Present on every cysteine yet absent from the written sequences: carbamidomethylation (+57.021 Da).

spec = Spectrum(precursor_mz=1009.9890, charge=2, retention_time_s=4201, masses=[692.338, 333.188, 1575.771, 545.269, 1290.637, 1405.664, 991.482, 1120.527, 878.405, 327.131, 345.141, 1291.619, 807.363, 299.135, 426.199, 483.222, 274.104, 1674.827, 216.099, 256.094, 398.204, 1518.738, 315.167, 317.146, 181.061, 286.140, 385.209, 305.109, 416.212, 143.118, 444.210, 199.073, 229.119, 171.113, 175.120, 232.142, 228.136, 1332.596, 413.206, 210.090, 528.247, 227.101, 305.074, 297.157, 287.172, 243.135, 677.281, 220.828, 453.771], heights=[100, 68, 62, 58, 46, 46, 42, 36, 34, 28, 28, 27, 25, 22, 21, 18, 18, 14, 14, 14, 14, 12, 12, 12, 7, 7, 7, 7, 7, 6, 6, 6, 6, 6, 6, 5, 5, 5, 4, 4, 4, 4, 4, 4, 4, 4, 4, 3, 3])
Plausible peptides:
1. ESGAVGLDGLELADFPDTGR (0.99)
Modifications: none; Calculated monoisotopic mass: 2017.9593 Da; Mass error: +2.1 ppm; Matched intensity: 87%; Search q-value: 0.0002; Source protein: Suppressor of anucleate metulae protein B (SMACR_06115, A0A8S9A2U7); Residues: 16-35; Protein's organism: Sordaria macrospora; Stretches of unproven order: E1-G3, G9-L10, P16-D17
Peak assignments: 143.118 = int(AV-CO); 171.113 = int(AV); 175.120 = y1; 199.073 = b2-H2O; 216.099 = int(SGA); 228.136 = int(GAV); 229.119 = int(LD); 232.142 = y2; 243.135 = int(LE); 256.094 = b3-H2O; 274.104 = b3; 286.140 = int(GLD); 315.167 = int(SGAV); 317.146 = a4; 327.131 = b4-H2O; 333.188 = y3; 345.141 = b4; 385.209 = int(VGLD); 416.212 = a5; 426.199 = b5-H2O; 444.210 = b5; 483.222 = b6-H2O; 528.247 = y5-NH3; 545.269 = y5; 692.338 = y6; 807.363 = y7; 878.405 = y8; 991.482 = y9; 1120.527 = y10; 1290.637 = y12; 1405.664 = y13; 1518.738 = y14; 1575.771 = y15; 1674.827 = y16

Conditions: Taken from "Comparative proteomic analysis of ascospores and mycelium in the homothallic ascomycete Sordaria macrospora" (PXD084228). The sample was obtained from Sordaria macrospora. Sample conditions: genotype: wild type; medium: SWG medium. Proteins were cut into peptides with trypsin. Instrument used: Q Exactive HF. Fragmentation used: HCD.